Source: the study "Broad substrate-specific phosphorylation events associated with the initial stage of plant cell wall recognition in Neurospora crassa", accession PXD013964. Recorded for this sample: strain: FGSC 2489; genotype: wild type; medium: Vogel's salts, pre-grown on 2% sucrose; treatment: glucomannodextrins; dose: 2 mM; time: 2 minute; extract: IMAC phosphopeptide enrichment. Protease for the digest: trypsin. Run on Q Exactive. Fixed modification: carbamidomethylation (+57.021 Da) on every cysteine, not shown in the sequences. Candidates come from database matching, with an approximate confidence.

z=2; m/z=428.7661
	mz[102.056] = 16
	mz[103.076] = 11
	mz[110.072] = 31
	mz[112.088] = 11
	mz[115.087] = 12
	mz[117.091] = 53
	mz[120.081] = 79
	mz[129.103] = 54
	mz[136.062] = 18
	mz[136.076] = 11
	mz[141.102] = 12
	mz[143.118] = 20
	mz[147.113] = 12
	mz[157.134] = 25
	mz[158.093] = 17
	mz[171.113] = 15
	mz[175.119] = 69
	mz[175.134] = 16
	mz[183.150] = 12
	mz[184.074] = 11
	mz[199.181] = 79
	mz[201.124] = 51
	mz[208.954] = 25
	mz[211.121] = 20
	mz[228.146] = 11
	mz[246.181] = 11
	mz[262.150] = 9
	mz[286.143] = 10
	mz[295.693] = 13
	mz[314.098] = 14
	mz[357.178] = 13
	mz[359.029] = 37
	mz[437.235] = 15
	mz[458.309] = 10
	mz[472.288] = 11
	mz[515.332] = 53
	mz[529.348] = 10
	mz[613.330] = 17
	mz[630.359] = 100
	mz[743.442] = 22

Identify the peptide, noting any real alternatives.
#1 LSPALLSR, secure

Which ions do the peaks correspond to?
* 112.09 = immonium R-NH3
* 158.09 = y1-NH3
* 175.12 = y1
* 201.12 = b2
* 262.15 = y2
* 743.44 = y7

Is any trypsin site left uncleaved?
There are none.

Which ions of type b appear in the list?
b2.

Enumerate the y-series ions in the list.
y1, y2 and y7.